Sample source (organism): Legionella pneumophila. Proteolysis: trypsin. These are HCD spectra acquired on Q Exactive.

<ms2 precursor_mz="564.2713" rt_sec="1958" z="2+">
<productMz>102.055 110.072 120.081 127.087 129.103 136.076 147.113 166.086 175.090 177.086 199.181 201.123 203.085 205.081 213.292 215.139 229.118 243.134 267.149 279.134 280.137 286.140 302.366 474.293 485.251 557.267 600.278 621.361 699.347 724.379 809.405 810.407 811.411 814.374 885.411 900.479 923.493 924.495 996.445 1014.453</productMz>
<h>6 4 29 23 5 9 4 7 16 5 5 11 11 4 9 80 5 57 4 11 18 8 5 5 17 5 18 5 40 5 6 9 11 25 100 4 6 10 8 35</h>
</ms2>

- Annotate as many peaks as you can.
  166.086  y1 +F
485.251  y3 +RY
600.278  y4 +N[Deamidated]
699.347  y5 +V
814.374  y6 +D
885.411  y7 +A
1014.453  y8 +E
243.134  b2 +IE
996.445  y8-18
215.139  a2
286.140  int(ADV)
102.055  E immonium
120.081  F immonium
136.076  Y immonium

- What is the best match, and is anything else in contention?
  IEADVN[Deamidated]RYF
How sure: very strong

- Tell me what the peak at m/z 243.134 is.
  The peak at m/z 243.134 is b2: the first 2 residues (IE), charge 1+.